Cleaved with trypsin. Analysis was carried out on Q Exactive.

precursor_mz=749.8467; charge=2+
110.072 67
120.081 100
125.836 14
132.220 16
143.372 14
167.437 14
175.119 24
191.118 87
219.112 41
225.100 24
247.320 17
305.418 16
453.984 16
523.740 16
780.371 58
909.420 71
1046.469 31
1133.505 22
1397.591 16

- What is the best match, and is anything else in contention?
  AFFSHEGQWAYR
How sure: 99%

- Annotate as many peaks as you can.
  175.119 → y1 +R
780.371 → y6
909.420 → y7 +E
1046.469 → y8 +H
523.740 → y8^2+
1133.505 → y9 +S
219.112 → b2 +AF
191.118 → a2
110.072 → immonium H
120.081 → immonium F

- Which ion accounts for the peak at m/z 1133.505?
  m/z 1133.505 is labelled y9, which refers to the last 9 residues (SHEGQWAYR), charge 1+.

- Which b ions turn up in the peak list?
  b2.

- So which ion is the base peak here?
  Ion immonium F is the peak at m/z 120.081: the immonium ion of phenylalanine.